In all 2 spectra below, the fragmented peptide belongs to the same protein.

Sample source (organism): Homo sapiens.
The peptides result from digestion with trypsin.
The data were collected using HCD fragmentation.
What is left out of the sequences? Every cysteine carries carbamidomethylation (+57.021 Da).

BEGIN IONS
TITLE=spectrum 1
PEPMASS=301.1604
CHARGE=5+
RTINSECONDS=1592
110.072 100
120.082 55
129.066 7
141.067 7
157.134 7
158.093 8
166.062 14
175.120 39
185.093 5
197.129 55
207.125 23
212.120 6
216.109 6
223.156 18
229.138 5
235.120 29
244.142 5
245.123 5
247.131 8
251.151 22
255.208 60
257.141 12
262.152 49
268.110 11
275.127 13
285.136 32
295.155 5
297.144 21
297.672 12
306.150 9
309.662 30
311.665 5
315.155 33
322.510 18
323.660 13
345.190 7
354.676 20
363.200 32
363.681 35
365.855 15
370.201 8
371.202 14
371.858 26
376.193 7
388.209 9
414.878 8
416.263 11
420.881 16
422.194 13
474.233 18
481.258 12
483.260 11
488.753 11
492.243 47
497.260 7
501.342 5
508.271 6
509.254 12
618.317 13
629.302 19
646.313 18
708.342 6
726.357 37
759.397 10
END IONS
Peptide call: QLFHHLPHETSR
Reliability: 99%
Identified fragments: 110.072 -> immonium H; 120.082 -> immonium F; 262.152 -> y2; 492.243 -> y4; 175.120 -> y1; 726.357 -> y6; 363.681 -> y6++; 315.155 -> y5++; 285.136 -> int(FH); 363.200 -> y3; 235.120 -> int(PH); 371.858 -> y9+++; 207.125 -> int(PH-CO); 251.151 -> int(HL); 354.676 -> y6-H2O++; 629.302 -> y5; 223.156 -> int(HL-CO); 474.233 -> y4-H2O; 646.313 -> b5-NH3; 420.881 -> y10+++; 422.194 -> int(FHH); 275.127 -> int(HH); 323.660 -> b5-NH3++; 257.141 -> int(FH-CO); 509.254 -> b4-NH3; 488.753 -> y8++; 759.397 -> b6-NH3; 306.150 -> y5-H2O++; 388.209 -> int(HHL); 247.131 -> int(HH-CO); 158.093 -> y1-NH3; 345.190 -> y3-H2O; 497.260 -> b8-NH3++; 708.342 -> y6-H2O; 508.271 -> b4-H2O; 245.123 -> y2-NH3; 244.142 -> y2-H2O

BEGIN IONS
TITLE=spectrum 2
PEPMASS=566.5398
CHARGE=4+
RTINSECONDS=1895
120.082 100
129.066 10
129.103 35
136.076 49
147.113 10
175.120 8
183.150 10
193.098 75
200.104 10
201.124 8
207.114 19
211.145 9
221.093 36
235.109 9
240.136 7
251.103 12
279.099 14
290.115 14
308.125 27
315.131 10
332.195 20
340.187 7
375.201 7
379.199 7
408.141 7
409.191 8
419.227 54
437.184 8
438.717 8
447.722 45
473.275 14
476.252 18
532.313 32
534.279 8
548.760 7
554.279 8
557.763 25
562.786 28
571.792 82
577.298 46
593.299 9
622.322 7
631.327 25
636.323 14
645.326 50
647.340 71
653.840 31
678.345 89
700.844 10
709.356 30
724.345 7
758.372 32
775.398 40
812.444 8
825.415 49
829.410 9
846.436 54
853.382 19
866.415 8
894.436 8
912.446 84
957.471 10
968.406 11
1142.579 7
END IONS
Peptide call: KSEKPLEN(+0.98)GTGFQAQDISGQK
Reliability: 99%
Identified fragments: 120.082 -> immonium F; 571.792 -> b11++; 647.340 -> y6; 846.436 -> y8; 419.227 -> y4; 645.326 -> b12++; 775.398 -> y7; 129.103 -> y1-H2O; 758.372 -> y7-NH3; 532.313 -> y5; 709.356 -> b13++; 562.786 -> b11-H2O++; 332.195 -> y3; 473.275 -> b4; 636.323 -> b12-H2O++; 147.113 -> y1; 200.104 -> int(QA); 183.150 -> int(PL-CO); 957.471 -> y9-NH3; 315.131 -> int(AQD); 700.844 -> b13-NH3++; 829.410 -> y8-NH3; 211.145 -> int(PL); 866.415 -> b16++; 201.124 -> int(IS); 534.279 -> b10-H2O++; 1142.579 -> b11; 340.187 -> int(PLE); 379.199 -> y7-H2O++

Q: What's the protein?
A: E3 SUMO-protein ligase RanBP2 (RANBP2, P49792).